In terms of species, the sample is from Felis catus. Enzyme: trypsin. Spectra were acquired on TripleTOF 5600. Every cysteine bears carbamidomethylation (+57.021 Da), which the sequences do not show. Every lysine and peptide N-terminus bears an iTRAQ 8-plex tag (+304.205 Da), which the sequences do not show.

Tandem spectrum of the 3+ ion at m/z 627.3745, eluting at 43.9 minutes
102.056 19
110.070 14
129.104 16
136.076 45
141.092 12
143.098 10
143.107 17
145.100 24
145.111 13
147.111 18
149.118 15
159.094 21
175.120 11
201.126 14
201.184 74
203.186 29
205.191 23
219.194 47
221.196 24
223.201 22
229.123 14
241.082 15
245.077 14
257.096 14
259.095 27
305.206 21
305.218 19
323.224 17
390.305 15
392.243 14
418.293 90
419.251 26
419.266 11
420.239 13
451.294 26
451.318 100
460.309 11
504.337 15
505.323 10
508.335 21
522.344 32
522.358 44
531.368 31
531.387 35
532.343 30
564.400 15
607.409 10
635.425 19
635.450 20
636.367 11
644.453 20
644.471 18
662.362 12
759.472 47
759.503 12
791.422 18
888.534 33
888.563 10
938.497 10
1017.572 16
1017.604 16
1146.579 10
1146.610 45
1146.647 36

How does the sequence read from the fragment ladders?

The precursor ion at m/z 627.3745 carries charge 3+, so its neutral mass is 1879.102 Da.

y ladder as read from the C-terminus, with water plus a proton (19.018) as the base:
y1 451.318: +432.300 = K(+304.21)
y2 522.358: +71.040 = A
y3 635.450: +113.092 = L/I
End of the y ladder to MH+: 1244.66 = a stretch of undetermined residues

For the b series, read from the N-terminus and start from a proton (1.007):
b1 418.293: +417.286 = L/I with the terminal +304.21
b2 531.387: +113.094 = L/I
b3 644.471: +113.084 = L/I
b4 759.503: +115.032 = D
b5 888.534: +129.031 = E
b6 1017.572: +129.038 = E
b7 1146.610: +129.038 = E

Between the cleavages of b 1146.610 and y 635.450, by the precursor mass: 99.06 = V

The matched sequence, LLLDEEEVLAK, has a theoretical mass of 1879.113 Da. The mass differences alone cannot distinguish L from I.

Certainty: 99%
Annotation:
mz,ion
102.056,imm E
390.305,a1
418.293,b1
451.318,y1
505.323,y2-NH3
522.358,y2
531.387,b2
635.450,y3
644.471,b3
759.503,b4
888.534,b5
1017.572,b6
1146.610,b7